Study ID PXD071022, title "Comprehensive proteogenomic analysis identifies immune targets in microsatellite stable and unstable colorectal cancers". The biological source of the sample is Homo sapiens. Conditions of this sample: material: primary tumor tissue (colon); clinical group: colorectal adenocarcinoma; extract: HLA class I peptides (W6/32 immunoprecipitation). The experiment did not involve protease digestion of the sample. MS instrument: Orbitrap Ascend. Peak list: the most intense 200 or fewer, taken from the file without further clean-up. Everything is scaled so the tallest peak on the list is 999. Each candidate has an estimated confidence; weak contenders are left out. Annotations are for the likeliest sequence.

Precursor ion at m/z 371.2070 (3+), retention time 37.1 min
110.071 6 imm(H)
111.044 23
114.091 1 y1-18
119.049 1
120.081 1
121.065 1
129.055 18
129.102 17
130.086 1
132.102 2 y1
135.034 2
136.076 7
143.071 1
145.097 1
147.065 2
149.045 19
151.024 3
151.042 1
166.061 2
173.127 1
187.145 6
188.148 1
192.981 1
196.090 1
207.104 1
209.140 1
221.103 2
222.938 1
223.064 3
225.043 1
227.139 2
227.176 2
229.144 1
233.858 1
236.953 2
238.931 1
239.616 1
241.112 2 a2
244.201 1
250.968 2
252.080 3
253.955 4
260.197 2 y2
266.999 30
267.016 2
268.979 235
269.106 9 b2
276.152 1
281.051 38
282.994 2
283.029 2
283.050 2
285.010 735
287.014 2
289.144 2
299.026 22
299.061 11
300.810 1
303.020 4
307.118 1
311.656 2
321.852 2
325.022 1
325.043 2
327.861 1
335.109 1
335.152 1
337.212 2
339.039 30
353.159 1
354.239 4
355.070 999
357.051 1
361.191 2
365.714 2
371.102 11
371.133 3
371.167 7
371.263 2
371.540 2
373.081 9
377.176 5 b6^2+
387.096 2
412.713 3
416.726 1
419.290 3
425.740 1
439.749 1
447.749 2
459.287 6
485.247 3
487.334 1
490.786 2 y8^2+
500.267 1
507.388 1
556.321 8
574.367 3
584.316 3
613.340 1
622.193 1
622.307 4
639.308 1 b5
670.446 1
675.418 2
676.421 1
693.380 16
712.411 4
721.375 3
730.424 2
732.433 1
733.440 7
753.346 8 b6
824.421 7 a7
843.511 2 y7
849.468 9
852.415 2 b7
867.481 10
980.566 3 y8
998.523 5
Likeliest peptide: MHVRDNVKI - 60%
Observed mass: 1110.599 Da